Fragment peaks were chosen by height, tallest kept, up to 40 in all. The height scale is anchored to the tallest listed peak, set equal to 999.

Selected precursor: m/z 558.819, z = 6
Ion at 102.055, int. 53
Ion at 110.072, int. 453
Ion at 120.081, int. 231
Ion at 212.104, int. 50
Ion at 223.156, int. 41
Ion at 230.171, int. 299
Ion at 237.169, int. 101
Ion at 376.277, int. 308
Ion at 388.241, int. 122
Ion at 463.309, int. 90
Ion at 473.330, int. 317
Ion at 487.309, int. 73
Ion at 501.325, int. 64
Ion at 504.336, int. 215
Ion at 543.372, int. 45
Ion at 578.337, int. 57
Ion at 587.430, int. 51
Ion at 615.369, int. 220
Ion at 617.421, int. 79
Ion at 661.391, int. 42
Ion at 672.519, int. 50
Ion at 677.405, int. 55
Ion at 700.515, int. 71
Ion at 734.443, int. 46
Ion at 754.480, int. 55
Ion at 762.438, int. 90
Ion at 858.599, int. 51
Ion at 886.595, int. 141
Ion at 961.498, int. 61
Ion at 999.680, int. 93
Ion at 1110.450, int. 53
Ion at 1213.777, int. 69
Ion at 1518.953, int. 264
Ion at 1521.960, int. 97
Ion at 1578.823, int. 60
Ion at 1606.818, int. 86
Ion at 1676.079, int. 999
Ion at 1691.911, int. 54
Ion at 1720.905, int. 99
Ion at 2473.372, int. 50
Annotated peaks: 110.072 [imm. H] | 473.330 [a3] | 376.277 [y1] | 230.171 [tag ion] | 120.081 [imm. F] | 615.369 [b4] | 504.336 [y2] | 388.241 [b2] | 762.438 [b5] | 617.421 [y3] | 487.309 [y2-NH3] | 501.325 [b3] | 754.480 [y4] | 2473.372 [y16] | 734.443 [a5]
Peptide matches: {"[+229.1629]-GTINFLHADC[+57.0215]DK[+229.1629]FRHPLLHIQK[+229.1629]": "90%"}
Modifications: a TMT 6/10/11-plex tag on the N-terminus, carbamidomethylation on C10, a TMT 6/10/11-plex tag on K12 and a TMT 6/10/11-plex tag on K22 | Elemental formula: C144[13C]12H246N39[15N]3O37S | Explained intensity: 48% | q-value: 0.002 | Protein match: Endoplasmic reticulum resident protein 44 (ERP44, Q9BS26) | Residues: 292-313 | Order taken from the database: G1-T2, H7-L18

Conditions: Sampled organism(s): Homo sapiens. Sample details: strain: iPSC line with NKX2-1 GFP and SFTPC tdTomato reporters; material: iPSC-derived alveolar epithelial type 2 cells; genotype: doxycycline-inducible KRAS G12D in AAVS1; extract: whole proteome; tmt mix: doxycycline vs vehicle. Protease used: trypsin. MS/MS acquired on Q Exactive HF-X. Processing: isotope clusters collapsed and converted to charge 1; other peaks left as measured.